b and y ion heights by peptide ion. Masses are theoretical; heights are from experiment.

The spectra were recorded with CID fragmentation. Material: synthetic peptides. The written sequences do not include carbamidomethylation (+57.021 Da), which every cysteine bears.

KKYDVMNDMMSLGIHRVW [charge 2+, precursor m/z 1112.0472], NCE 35
420.261, 3 = b3;
460.267, 10 = y3;
535.287, 11 = b4;
563.257, 4 = b9 2+;
597.326, 23 = y4;
615.318, 2 = y10 2+;
634.356, 7 = b5;
710.410, 4 = y5;
728.835, 2 = b12 2+;
757.346, 2 = b13 2+;
765.396, 11 = b6;
767.431, 37 = y6;
795.373, 4 = y13 2+;
813.888, 2 = b14 2+;
844.907, 5 = y14 2+;
879.439, 16 = b7;
880.515, 21 = y7;
882.417, 6 = b15 2+;
902.421, 4 = y15 2+;
960.468, 29 = b16 2+;
967.547, 33 = y8;
983.952, 21 = y16 2+;
994.466, 35 = b8;
1010.002, 100 = b17 2+;
1048.000, 38 = y17 2+;
1098.588, 11 = y9;
1125.507, 5 = b9;
1229.628, 65 = y10;
1256.547, 20 = b10;
1343.579, 8 = b11;
1344.655, 19 = y11;
1456.663, 15 = b12;
1458.698, 21 = y12;
1513.685, 5 = b13;
1589.739, 24 = y13;
1626.769, 16 = b14;
1688.807, 28 = y14;
1763.828, 8 = b15;
1803.834, 10 = y15;
1966.897, 5 = y16

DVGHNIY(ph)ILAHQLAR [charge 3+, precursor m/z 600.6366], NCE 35
175.119, 6 = y1;
215.103, 8 = b2;
244.153, 6 = y4 2+;
246.156, 8 = y2;
262.117, 6 = b5 2+;
272.124, 6 = b3;
312.682, 21 = y5 2+;
318.659, 4 = b6 2+;
348.201, 15 = y6 2+;
359.240, 19 = y3;
404.743, 8 = y7 2+;
409.183, 9 = b4;
440.173, 13 = b7 2+;
461.285, 6 = y8 2+;
487.299, 45 = y4;
496.716, 15 = b8 2+;
523.226, 40 = b5;
553.258, 47 = b9 2+;
582.800, 100 = y9 2+;
588.776, 43 = b10 2+;
624.358, 34 = y5;
636.310, 11 = b6;
639.342, 26 = y10 2+;
657.306, 17 = b11 2+;
695.395, 30 = y6;
696.363, 64 = y11 2+;
721.335, 19 = b12 2+;
764.893, 11 = y12 2+;
777.877, 6 = b13 2+;
793.404, 94 = y13 2+;
808.479, 15 = y7;
813.395, 9 = b14 2+;
842.938, 8 = y14 2+;
879.340, 11 = b7;
921.563, 2 = y8;
992.424, 17 = b8;
1105.508, 4 = b9;
1164.593, 2 = y9;
1176.545, 9 = b10

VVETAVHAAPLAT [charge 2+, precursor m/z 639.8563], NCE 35
401.239, 58 = y4;
472.277, 2 = y5;
488.267, 4 = b10 2+;
500.271, 1 = b5;
540.788, 1 = y11 2+;
544.809, 16 = b11 2+;
580.327, 68 = b12 2+;
599.340, 1 = b6;
680.373, 3 = y7;
779.441, 4 = y8;
807.436, 2 = b8;
878.473, 100 = b9;
951.526, 1 = y10;
1080.568, 2 = y11;
1088.610, 9 = b11;
1159.647, 2 = b12

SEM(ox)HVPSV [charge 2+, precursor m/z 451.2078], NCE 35
205.118, 13 = y2;
217.082, 13 = b2;
302.171, 83 = y3;
343.171, 8 = y6 2+;
349.152, 26 = b6 2+;
364.117, 7 = b3;
392.668, 100 = b7 2+;
401.239, 25 = y4;
407.692, 5 = y7 2+;
501.176, 6 = b4;
538.298, 3 = y5;
600.245, 100 = b5;
685.334, 26 = y6;
697.297, 15 = b6;
784.329, 30 = b7

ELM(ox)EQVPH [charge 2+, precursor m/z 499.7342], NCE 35
156.077, 9 = y1;
243.134, 7 = b2;
253.130, 99 = y2;
352.198, 100 = y3;
378.671, 41 = y6 2+;
390.169, 11 = b3;
435.213, 32 = y7 2+;
480.257, 30 = y4;
519.212, 3 = b4;
609.299, 51 = y5;
647.271, 7 = b5;
746.339, 11 = b6;
756.334, 14 = y6;
843.392, 1 = b7

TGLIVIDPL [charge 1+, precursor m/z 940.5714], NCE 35
385.245, 8 = b4;
484.313, 25 = b5;
556.334, 2 = y5;
597.397, 35 = b6;
669.418, 10 = y6;
712.424, 100 = b7;
809.477, 22 = b8;
839.524, 5 = y8

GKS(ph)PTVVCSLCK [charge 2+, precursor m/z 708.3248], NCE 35
307.143, 10 = y2;
353.122, 13 = b3;
420.228, 6 = y3;
450.175, 3 = b4;
483.741, 2 = y8 2+;
507.260, 11 = y4;
532.267, 9 = y9 2+;
551.223, 7 = b5;
555.257, 2 = b10 2+;
615.767, 9 = y10 2+;
635.272, 3 = b11 2+;
650.291, 64 = b6;
667.290, 52 = y5;
679.814, 22 = y11 2+;
749.359, 7 = b7;
766.359, 73 = y6;
865.427, 12 = y7;
909.390, 3 = b8;
966.475, 5 = y8;
996.422, 3 = b9;
1063.527, 100 = y9;
1109.506, 6 = b10;
1230.526, 18 = y10;
1269.537, 7 = b11

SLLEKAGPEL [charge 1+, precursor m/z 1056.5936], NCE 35
314.207, 5 = b3;
358.197, 3 = y3;
415.219, 4 = y4;
443.250, 25 = b4;
486.256, 7 = y5;
571.345, 22 = b5;
614.351, 44 = y6;
642.382, 100 = b6;
699.404, 74 = b7;
743.393, 20 = y7;
796.456, 5 = b8;
856.477, 20 = y8;
925.499, 43 = b9;
969.562, 1 = y9

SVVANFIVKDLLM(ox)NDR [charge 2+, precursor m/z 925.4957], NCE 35
404.189, 8 = y3;
551.224, 17 = y4;
618.325, 17 = b6;
664.308, 25 = y5;
690.371, 8 = y11 2+;
747.393, 25 = y12 2+;
777.392, 58 = y6;
782.911, 50 = y13 2+;
830.477, 17 = b8;
832.445, 50 = y14 2+;
881.980, 8 = y15 2+;
892.419, 100 = y7;
1020.514, 83 = y8;
1073.599, 50 = b10;
1119.583, 83 = y9;
1186.683, 8 = b11;
1232.667, 58 = y10;
1299.767, 17 = b12;
1379.735, 25 = y11;
1493.778, 17 = y12;
1675.872, 17 = b15

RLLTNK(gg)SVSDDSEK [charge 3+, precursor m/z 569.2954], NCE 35
270.192, 4 = b2;
276.155, 1 = y2;
340.640, 1 = y6 2+;
363.187, 11 = y3;
383.277, 33 = b3;
390.175, 2 = y7 2+;
420.756, 40 = b6 2+;
433.691, 1 = y8 2+;
464.272, 17 = b7 2+;
478.214, 10 = y4;
484.324, 18 = b4;
513.806, 24 = b8 2+;
554.759, 22 = y9 2+;
557.322, 53 = b9 2+;
593.241, 15 = y5;
598.367, 29 = b5;
611.781, 5 = y10 2+;
662.305, 8 = y11 2+;
672.349, 8 = b11 2+;
680.273, 100 = y6;
718.847, 1 = y12 2+;
779.342, 53 = y7;
780.387, 21 = b13 2+;
840.505, 4 = b6;
866.374, 49 = y8;
927.537, 1 = b7

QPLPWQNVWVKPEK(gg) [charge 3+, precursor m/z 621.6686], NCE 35
226.119, 1 = b2;
261.156, 8 = y1;
308.177, 4 = y4 2+;
339.203, 1 = b3;
357.711, 5 = y5 2+;
390.198, 2 = y2;
450.751, 32 = y6 2+;
487.251, 20 = y3;
500.285, 8 = y7 2+;
557.306, 22 = y8 2+;
615.346, 14 = y4;
714.414, 51 = y5;
737.404, 3 = b12 2+;
750.393, 3 = b6;
762.902, 100 = y11 2+;
801.925, 4 = b13 2+;
819.444, 5 = y12 2+;
864.436, 10 = b7;
867.970, 2 = y13 2+;
900.494, 65 = y6;
963.505, 10 = b8;
999.562, 2 = y7;
1113.605, 1 = y8

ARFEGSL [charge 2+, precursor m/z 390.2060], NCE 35
132.102, 27 = y1;
219.134, 12 = y2;
228.146, 8 = b2;
276.155, 13 = y3;
324.659, 22 = b6 2+;
354.687, 3 = y6 2+;
375.214, 11 = b3;
405.198, 3 = y4;
504.257, 27 = b4;
552.266, 9 = y5;
561.278, 19 = b5;
648.310, 100 = b6

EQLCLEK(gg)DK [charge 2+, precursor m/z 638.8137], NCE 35
258.108, 17 = b2;
262.140, 21 = y2;
371.193, 10 = b3;
373.706, 1 = y5 2+;
453.721, 14 = y6 2+;
504.278, 63 = y3;
508.247, 6 = b7 2+;
510.263, 58 = y7 2+;
531.223, 8 = b4;
565.761, 5 = b8 2+;
574.292, 14 = y8 2+;
633.320, 20 = y4;
746.404, 70 = y5;
773.350, 7 = b6;
906.435, 100 = y6;
1015.488, 8 = b7;
1019.519, 61 = y7;
1130.515, 6 = b8

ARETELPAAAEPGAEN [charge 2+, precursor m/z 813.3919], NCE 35
458.236, 2 = b4;
470.248, 10 = b9 2+;
487.215, 65 = y5;
570.288, 2 = b11 2+;
587.278, 7 = b5;
616.257, 18 = y6;
647.325, 5 = b13 2+;
682.844, 12 = b14 2+;
687.294, 9 = y7;
700.362, 44 = b6;
747.365, 45 = b15 2+;
758.332, 10 = y8;
777.873, 6 = y15 2+;
797.415, 4 = b7;
868.452, 10 = b8;
926.421, 40 = y10;
939.489, 16 = b9;
1010.527, 35 = b10;
1039.505, 5 = y11;
1139.569, 100 = b11;
1293.643, 4 = b13;
1364.680, 6 = b14